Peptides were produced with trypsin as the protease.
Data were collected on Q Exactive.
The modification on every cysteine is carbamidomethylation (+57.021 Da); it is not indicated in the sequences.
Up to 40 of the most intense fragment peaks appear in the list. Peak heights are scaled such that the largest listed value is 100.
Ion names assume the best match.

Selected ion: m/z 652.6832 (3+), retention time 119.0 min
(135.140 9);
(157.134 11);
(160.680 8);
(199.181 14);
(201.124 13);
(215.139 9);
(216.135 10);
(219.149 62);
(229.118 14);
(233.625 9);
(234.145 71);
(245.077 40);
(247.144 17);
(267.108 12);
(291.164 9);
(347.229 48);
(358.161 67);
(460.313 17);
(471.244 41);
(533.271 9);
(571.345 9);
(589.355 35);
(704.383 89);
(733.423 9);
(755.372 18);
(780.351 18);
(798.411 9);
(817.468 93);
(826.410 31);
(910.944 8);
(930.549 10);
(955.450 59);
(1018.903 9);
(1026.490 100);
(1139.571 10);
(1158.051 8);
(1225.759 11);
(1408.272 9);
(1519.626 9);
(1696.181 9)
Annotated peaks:
internal LS: 201.124
y2-H2O: 216.135
a2: 219.149
internal ID: 229.118
y2: 234.145
internal DE: 245.077
b2: 247.144
internal EH: 267.108
y3: 347.229
internal IDE: 358.161
y4: 460.313
internal IIDE: 471.244
y5-H2O: 571.345
y5: 589.355
y6: 704.383
b6: 755.372
a7: 798.411
y7: 817.468
b7: 826.410
y8: 930.549
b8: 955.450
b9: 1026.490
b10: 1139.571
Peptide: VFLEHEAEAIIDELLSK
ID confidence: 99%
Modifications: none
Elemental formula: C89H142N20O29
Theoretical neutral mass: 1955.0252 Da
Share of listed intensity explained: 84%
Backbone bonds with an ion: 11 of 16